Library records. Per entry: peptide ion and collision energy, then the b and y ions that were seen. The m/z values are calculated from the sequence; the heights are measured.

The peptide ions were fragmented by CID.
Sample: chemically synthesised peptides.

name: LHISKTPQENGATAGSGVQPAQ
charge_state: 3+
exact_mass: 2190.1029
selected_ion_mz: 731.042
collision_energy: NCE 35
- 1748.893=1 <b18>
- 1505.771=1 <b15>
- 1448.749=1 <b14>
- 1377.712=1 <b13>
- 1286.597=1 <y14>
- 1276.664=1 <b12>
- 1157.555=1 <y13>
- 1148.606=1 <b10>
- 1043.512=1 <y12>
- 1039.517=1 <y21^2+>
- 1034.563=1 <b9>
- 1023.024=22 <b21^2+>
- 987.506=1 <b20^2+>
- 986.490=1 <y11>
- 970.987=1 <y20^2+>
- 938.979=100 <b19^2+>
- 915.453=1 <y10>
- 914.445=1 <y19^2+>
- 905.520=1 <b8>
- 874.950=14 <b18^2+>
- 870.929=1 <y18^2+>
- 825.416=2 <b17^2+>
- 814.405=1 <y9>
- 796.905=3 <b16^2+>
- 753.389=1 <b15^2+>
- 743.368=1 <y8>
- 724.878=1 <b14^2+>
- 689.360=2 <b13^2+>
- 686.347=1 <y7>
- 680.409=1 <b6>
- 638.836=1 <b12^2+>
- 603.317=1 <b11^2+>
- 599.315=1 <y6>
- 579.361=1 <b5>
- 574.807=1 <b10^2+>
- 542.293=1 <y5>
- 517.785=1 <b9^2+>
- 453.264=1 <b8^2+>
- 451.266=1 <b4>
- 443.225=2 <y4>
- 389.235=1 <b7^2+>
- 364.234=1 <b3>
- 315.166=12 <y3>
- 290.184=1 <b5^2+>
- 251.150=1 <b2>
- 226.137=1 <b4^2+>
- 218.114=1 <y2>
$$$$

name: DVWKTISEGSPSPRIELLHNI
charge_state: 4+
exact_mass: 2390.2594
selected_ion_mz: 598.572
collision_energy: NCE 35
- 1288.737=1 <y11>
- 1287.622=1 <b12>
- 1200.589=1 <b11>
- 1191.684=1 <y10>
- 1104.652=5 <y9>
- 1103.537=8 <b10>
- 1073.568=1 <b19^2+>
- 1016.505=5 <b9>
- 1007.600=1 <y8>
- 996.050=1 <y18^2+>
- 959.483=5 <b8>
- 948.497=1 <b17^2+>
- 932.002=1 <y17^2+>
- 881.478=1 <y16^2+>
- 851.499=1 <y7>
- 830.441=5 <b7>
- 827.433=1 <b15^2+>
- 824.936=10 <y15^2+>
- 781.420=9 <y14^2+>
- 759.418=1 <y20^3+>
- 754.062=4 <b20^3+>
- 743.409=10 <b6>
- 738.414=1 <y6>
- 716.899=24 <y13^2+>
- 688.388=10 <y12^2+>
- 670.362=2 <b18^3+>
- 644.872=100 <y11^2+>
- 632.667=1 <b17^3+>
- 630.325=4 <b5>
- 621.671=2 <y17^3+>
- 609.372=2 <y5>
- 600.798=1 <b11^2+>
- 552.830=40 <y9^2+>
- 552.272=40 <b10^2+>
- 551.958=1 <b15^3+>
- 529.277=5 <b4>
- 521.283=5 <y14^3+>
- 514.263=1 <b14^3+>
- 508.756=6 <b9^2+>
- 496.288=2 <y4>
- 480.245=6 <b8^2+>
- 478.268=4 <y13^3+>
- 426.253=1 <y7^2+>
- 415.724=3 <b7^2+>
- 401.182=4 <b3>
- 383.204=2 <y3>
- 372.208=1 <b6^2+>
- 369.711=1 <y6^2+>
- 336.538=1 <y8^3+>
- 315.666=3 <b5^2+>
- 265.142=1 <b4^2+>
- 248.648=1 <y4^2+>
- 246.145=1 <y2>
- 215.103=9 <b2>
- 192.106=1 <y3^2+>
$$$$

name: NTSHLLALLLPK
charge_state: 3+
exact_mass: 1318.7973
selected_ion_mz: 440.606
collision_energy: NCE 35
- 963.562=1 <b9>
- 880.623=1 <y8>
- 850.478=3 <b8>
- 767.539=8 <y7>
- 737.394=7 <b7>
- 666.357=4 <b6>
- 654.455=61 <y6>
- 603.384=26 <y11^2+>
- 587.353=1 <b11^2+>
- 583.418=25 <y5>
- 553.273=60 <b5>
- 552.861=100 <y10^2+>
- 538.827=7 <b10^2+>
- 509.345=2 <y9^2+>
- 482.285=11 <b9^2+>
- 470.334=42 <y4>
- 440.815=2 <y8^2+>
- 425.743=8 <b8^2+>
- 384.273=10 <y7^2+>
- 369.201=3 <b7^2+>
- 357.250=27 <y3>
- 333.682=13 <b6^2+>
- 327.731=9 <y6^2+>
- 303.130=1 <b3>
- 292.213=16 <y5^2+>
- 277.140=1 <b5^2+>
- 244.166=16 <y2>
- 235.670=4 <y4^2+>
- 216.098=14 <b2>
- 179.128=1 <y3^2+>
- 147.113=1 <y1>
$$$$

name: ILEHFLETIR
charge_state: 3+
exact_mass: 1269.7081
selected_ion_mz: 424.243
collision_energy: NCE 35
- 983.520=1 <b8>
- 915.505=1 <y7>
- 882.472=1 <b7>
- 778.446=5 <y6>
- 753.429=2 <b6>
- 640.345=4 <b5>
- 631.377=4 <y5>
- 579.319=100 <y9^2+>
- 548.805=2 <b9^2+>
- 522.777=81 <y8^2+>
- 518.293=20 <y4>
- 493.277=3 <b4>
- 492.263=2 <b8^2+>
- 458.256=9 <y7^2+>
- 441.740=6 <b7^2+>
- 389.251=18 <y3>
- 377.218=6 <b6^2+>
- 356.218=1 <b3>
- 320.676=3 <b5^2+>
- 316.192=1 <y5^2+>
- 288.203=5 <y2>
- 259.650=1 <y4^2+>
- 247.142=1 <b4^2+>
- 227.175=18 <b2>
- 195.129=1 <y3^2+>
- 175.119=3 <y1>
- 144.605=1 <y2^2+>
$$$$

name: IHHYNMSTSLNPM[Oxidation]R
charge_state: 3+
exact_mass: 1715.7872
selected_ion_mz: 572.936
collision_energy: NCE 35
- 1298.595=1 <b11>
- 1184.552=2 <b10>
- 1166.529=1 <y10>
- 1071.468=3 <b9>
- 1052.486=1 <y9>
- 984.436=4 <b8>
- 921.446=5 <y8>
- 883.388=4 <b7>
- 834.414=18 <y7>
- 802.359=45 <y13^2+>
- 796.356=7 <b6>
- 771.845=9 <b13^2+>
- 733.366=30 <y6>
- 698.327=6 <b12^2+>
- 665.315=6 <b5>
- 665.300=6 <y11^2+>
- 649.801=79 <b11^2+>
- 646.334=31 <y5>
- 592.779=50 <b10^2+>
- 583.768=43 <y10^2+>
- 536.237=61 <b9^2+>
- 533.250=100 <y4>
- 526.747=10 <y9^2+>
- 492.721=26 <b8^2+>
- 461.227=4 <y8^2+>
- 442.198=41 <b7^2+>
- 419.207=58 <y3>
- 417.711=11 <y7^2+>
- 398.682=15 <b6^2+>
- 388.209=10 <b3>
- 367.187=3 <y6^2+>
- 333.161=7 <b5^2+>
- 323.671=4 <y5^2+>
- 322.154=1 <y2>
- 276.140=6 <b4^2+>
- 267.129=4 <y4^2+>
- 251.150=6 <b2>
- 210.107=1 <y3^2+>
- 175.119=16 <y1>
$$$$

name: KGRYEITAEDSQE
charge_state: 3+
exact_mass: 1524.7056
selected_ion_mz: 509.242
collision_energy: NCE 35
- 1250.601=1 <b11>
- 1163.569=1 <b10>
- 1048.542=1 <b9>
- 1021.432=1 <y9>
- 919.500=1 <b8>
- 892.389=1 <y8>
- 848.462=2 <b7>
- 779.305=1 <y7>
- 747.415=1 <b6>
- 699.313=2 <y12^2+>
- 689.833=100 <b12^2+>
- 678.258=1 <y6>
- 670.802=1 <y11^2+>
- 634.331=3 <b5>
- 625.804=22 <b11^2+>
- 607.221=1 <y5>
- 582.288=15 <b10^2+>
- 524.775=8 <b9^2+>
- 505.288=1 <b4>
- 478.178=1 <y4>
- 460.253=13 <b8^2+>
- 424.735=5 <b7^2+>
- 374.211=2 <b6^2+>
- 363.151=1 <y3>
- 342.225=1 <b3>
- 276.119=2 <y2>
- 253.148=1 <b4^2+>
- 186.124=1 <b2>
- 148.060=5 <y1>
$$$$

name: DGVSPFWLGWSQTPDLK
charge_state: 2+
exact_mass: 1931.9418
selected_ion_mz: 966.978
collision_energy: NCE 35
- 1786.844=3 <b16>
- 1673.759=4 <b15>
- 1661.832=3 <y14>
- 1574.800=11 <y13>
- 1558.733=1 <b14>
- 1477.747=1 <y12>
- 1461.680=17 <b13>
- 1360.632=6 <b12>
- 1330.679=13 <y11>
- 1232.573=4 <b11>
- 1145.542=29 <b10>
- 1144.600=29 <y10>
- 1031.516=59 <y9>
- 974.494=10 <y8>
- 959.462=2 <b9>
- 909.465=1 <y16^2+>
- 902.441=28 <b8>
- 880.954=2 <y15^2+>
- 831.420=53 <y14^2+>
- 789.357=26 <b7>
- 788.415=100 <y7>
- 739.377=1 <y12^2+>
- 701.383=4 <y6>
- 665.843=1 <y11^2+>
- 603.277=3 <b6>
- 573.324=9 <y5>
- 572.803=1 <y10^2+>
- 516.261=1 <y9^2+>
- 472.277=21 <y4>
- 456.209=1 <b5>
- 375.224=1 <y3>
- 359.156=2 <b4>
- 272.124=1 <b3>
$$$$

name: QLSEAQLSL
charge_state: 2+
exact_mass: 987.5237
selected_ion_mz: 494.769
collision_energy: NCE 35
- 860.472=1 <y8>
- 857.436=61 <b8>
- 770.404=100 <b7>
- 747.388=3 <y7>
- 660.356=5 <y6>
- 657.320=62 <b6>
- 531.314=8 <y5>
- 529.262=11 <b5>
- 460.277=16 <y4>
- 458.225=10 <b4>
- 332.218=48 <y3>
- 329.182=5 <b3>
- 242.150=5 <b2>
- 219.134=63 <y2>
- 132.102=1 <y1>
$$$$